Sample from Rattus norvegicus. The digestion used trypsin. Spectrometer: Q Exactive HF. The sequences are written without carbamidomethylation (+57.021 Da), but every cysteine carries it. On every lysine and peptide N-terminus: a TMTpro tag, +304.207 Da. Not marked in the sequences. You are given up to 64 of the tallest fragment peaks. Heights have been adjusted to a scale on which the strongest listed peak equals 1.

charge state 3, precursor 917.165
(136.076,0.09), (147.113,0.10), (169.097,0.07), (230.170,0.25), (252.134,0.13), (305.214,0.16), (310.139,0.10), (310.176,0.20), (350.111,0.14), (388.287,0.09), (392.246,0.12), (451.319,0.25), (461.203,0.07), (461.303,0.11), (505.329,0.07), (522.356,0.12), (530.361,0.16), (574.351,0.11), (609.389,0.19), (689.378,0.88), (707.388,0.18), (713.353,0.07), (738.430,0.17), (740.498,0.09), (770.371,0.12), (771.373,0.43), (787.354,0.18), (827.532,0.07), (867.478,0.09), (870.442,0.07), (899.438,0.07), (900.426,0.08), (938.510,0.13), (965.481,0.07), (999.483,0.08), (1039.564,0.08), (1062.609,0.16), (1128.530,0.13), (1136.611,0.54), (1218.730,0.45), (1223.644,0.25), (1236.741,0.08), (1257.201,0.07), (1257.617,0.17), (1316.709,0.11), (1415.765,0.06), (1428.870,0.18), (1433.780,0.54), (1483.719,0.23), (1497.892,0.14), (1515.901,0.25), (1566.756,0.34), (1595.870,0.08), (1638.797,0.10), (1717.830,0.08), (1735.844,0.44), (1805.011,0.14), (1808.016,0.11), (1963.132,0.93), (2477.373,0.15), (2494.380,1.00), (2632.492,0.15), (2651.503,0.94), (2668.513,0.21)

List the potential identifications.
* SLS[Phospho]DPKPLSPTAEESAK - 0.99

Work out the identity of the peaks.
y(13) 1963.132
b(4)-98 689.378
y(11) 1433.780
y(8) 1136.611
b(6)-98 1218.730
b(9)-98 1515.901
y(1) 451.319
y(9) 1223.644
y(3) 609.389
b(8)-98 1428.870
b(4) 787.354
b(7)^2 707.388
y(4) 738.430
whole tag 305.214
int(PK) 530.361
y(6) 938.510
b(1) 392.246
y(2) 522.356
b(6) 1316.709
b(3)-98 574.351
int(PKPL) 740.498
y(5) 867.478
y(7) 1039.564
b(9)-18 1595.870
b(2) 505.329
int(PKPLS) 827.532
y(11)-18 1415.765

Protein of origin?
Protein bassoon (Bsn, O88778), residues 2843 to 2859.

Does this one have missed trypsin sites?
Missed sites: 0.

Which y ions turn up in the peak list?
y1, y2, y3, y4, y5, y6, y7, y8, y9, y11 and y13.

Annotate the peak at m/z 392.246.
m/z 392.246 corresponds to b(1), i.e. the first residue (S), charge 1+.